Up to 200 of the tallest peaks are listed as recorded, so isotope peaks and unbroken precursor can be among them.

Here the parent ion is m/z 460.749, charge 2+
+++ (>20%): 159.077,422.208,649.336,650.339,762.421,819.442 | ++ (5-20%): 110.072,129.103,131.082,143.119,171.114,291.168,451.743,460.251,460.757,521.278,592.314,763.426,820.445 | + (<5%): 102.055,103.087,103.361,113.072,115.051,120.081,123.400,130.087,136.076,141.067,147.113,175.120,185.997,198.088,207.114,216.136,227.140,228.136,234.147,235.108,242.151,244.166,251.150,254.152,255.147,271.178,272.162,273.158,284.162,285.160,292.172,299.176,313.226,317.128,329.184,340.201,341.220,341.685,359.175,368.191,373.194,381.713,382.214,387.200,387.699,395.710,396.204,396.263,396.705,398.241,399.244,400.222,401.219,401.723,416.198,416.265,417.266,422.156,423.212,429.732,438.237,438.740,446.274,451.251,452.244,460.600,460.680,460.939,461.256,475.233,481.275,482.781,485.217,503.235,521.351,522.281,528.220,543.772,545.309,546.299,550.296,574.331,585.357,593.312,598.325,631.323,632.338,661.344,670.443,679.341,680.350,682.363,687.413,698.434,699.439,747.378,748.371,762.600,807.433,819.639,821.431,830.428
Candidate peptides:
1. TGLGAVMGSK [confident]
Mods: none; Calculated monoisotopic mass: 919.4797 Da; Share of listed intensity explained: 76%; Backbone bonds with an ion: 9 of 9; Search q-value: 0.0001; Observed mass: 919.483 Da; Order not fixed by the main ion series: none
Peaks accounted for: 649.336 y7, 159.077 b2, 762.421 y8, 650.339 y7+i, 819.442 y9, 422.208 y4, 592.314 y6, 521.278 y5, 291.168 y3, 131.082 a2, 129.103 y1-H2O, 143.119 GL-CO internal, 763.426 y8+i, 451.743 parent-H2O^2, 820.445 y9+i, 171.114 GL internal, 228.136 GLG internal, 234.147 y2, 272.162 b3, 593.312 y6+i, 381.713 y8^2, 147.113 y1, 631.323 y7-H2O, 382.214 y8^2+i, 452.244 parent-H2O^2+i, 423.212 y4+i, 522.281 y5+i, 242.151 LGA internal, 254.152 b3-H2O, 401.219 y9-H2O^2, 329.184 b4, 292.172 y3+i, 130.087 y1-NH3, 400.222 b5, 273.158 y3-H2O, 359.175 GAVM internal, 216.136 y2-H2O, 141.067 b2-H2O, 244.166 a3, 341.220 LGAV internal, 481.275 b6-H2O, 401.723 y9-H2O^2+i

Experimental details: The sample comes from Desulfofundulus sp. TPOSR. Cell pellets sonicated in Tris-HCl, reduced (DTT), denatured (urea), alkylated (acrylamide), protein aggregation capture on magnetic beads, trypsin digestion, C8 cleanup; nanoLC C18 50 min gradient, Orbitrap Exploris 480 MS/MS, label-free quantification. Sample conditions: strain: TPOSR (DSM 110707); genome: GCF_011393055.1; material: cells; treatment: lactate (20 mM) as electron donor; time: mid-exponential phase. Proteolysis: trypsin. Precursors were fragmented using HCD; instrument: Orbitrap Exploris 480.